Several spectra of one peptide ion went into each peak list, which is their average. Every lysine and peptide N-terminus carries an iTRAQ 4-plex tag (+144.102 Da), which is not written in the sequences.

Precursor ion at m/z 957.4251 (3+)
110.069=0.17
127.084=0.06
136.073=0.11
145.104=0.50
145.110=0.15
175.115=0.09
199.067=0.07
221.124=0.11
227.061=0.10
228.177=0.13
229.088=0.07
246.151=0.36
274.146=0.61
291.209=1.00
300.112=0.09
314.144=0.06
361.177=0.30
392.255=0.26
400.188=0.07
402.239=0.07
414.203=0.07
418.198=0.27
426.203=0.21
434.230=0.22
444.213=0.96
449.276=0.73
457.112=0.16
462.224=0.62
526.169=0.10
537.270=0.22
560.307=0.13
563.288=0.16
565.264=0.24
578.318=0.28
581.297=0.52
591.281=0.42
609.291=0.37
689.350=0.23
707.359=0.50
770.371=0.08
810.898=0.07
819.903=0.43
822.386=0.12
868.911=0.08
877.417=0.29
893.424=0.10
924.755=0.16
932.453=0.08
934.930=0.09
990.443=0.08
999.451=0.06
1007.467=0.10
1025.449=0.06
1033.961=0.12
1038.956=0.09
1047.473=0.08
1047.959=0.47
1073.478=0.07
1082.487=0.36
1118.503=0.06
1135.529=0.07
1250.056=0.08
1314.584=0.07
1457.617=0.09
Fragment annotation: y1 +K at 291.209, y2 +T at 392.255, y3 +G at 449.276, y4 +E at 578.318, y5 +E at 707.359, y6 +D at 822.386, y7 +A at 893.424, y8 +N at 1007.467, y9 +Q at 1135.529, y12^2+ +TFR at 770.371, y13^2+ +V at 819.903, y14^2+ +D at 877.417, y15^2+ +D at 934.930, y16^2+ +E at 999.451, b1 +E at 274.146, b2 +S at 361.177, b3 +T at 462.224, b4 +F at 609.291, y4-H2O at 560.307, y5-H2O at 689.350, y8-NH3 at 990.443, y9-NH3 at 1118.503, y13-H2O^2+ at 810.898, y14-NH3^2+ at 868.911, y17-H3PO4^2+ at 1033.961, y18-H3PO4^2+ at 1082.487, y21-H3PO4^2+ at 1250.056, b3-H2O at 444.213, b4-H2O at 591.281, a1 at 246.151, a3 at 434.230, a4 at 581.297, precursor-H3PO4^3+ at 924.755, internal-QNA at 314.144, cleaved tag at 145.110
Ranking:
* ESTFPS[+79.9663]EDDVTFRQNADEEGTK (very strong)
PTMs: phosphorylation on S6
Share of listed intensity explained: 71%
Residues the ladder does not order: P5-S6, T11-R13

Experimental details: Sample origin: Plasmodium falciparum. The peptide ions were fragmented by HCD.